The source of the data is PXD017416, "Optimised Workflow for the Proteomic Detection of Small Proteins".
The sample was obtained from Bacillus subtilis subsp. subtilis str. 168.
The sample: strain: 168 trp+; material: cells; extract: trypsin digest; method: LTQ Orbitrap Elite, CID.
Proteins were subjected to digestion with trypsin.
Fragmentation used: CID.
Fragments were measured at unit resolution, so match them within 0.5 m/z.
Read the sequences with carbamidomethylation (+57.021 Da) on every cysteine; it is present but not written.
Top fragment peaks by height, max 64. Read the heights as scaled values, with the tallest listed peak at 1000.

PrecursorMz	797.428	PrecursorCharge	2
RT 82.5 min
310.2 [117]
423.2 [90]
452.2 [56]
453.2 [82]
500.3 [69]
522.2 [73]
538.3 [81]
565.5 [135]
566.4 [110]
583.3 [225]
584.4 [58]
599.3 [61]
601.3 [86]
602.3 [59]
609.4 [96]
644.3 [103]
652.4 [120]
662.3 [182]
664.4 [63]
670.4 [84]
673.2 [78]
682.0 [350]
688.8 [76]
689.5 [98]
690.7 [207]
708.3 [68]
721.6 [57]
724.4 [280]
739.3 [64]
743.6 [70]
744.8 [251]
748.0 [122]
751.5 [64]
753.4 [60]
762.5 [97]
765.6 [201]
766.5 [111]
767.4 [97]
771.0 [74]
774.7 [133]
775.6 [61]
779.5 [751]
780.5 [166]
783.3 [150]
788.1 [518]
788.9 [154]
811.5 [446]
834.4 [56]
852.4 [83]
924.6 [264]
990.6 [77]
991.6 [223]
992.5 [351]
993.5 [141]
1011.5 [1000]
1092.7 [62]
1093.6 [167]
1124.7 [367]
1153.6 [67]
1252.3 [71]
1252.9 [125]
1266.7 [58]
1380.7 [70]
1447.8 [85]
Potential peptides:
#1 VNQQLSLSDSVLYK, high
Intensity explained: 51%
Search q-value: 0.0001
Neutral mass: 1592.841 Da
Fragment ions:
- y2, 310.2
- y3, 423.2
- y4, 522.2
- y5, 609.4
- y6, 724.4
- y7, 811.5
- y8, 924.6
- y9, 1011.5
- y10, 1124.7
- y11, 1252.9
- y12, 1380.7
- y13++, 748.0
- b5, 583.3
- b6, 670.4
- b7, 783.3
- b13, 1447.8
- y12-H2O++, 682.0
- b4-H2O, 452.2
- b4-NH3, 453.2
- b5-H2O, 565.5
- b6-H2O, 652.4
- b8-H2O, 852.4
- b11-H2O, 1153.6
- b12-H2O, 1266.7
- precursor-H2O++, 788.1
- b5 M+1, 584.4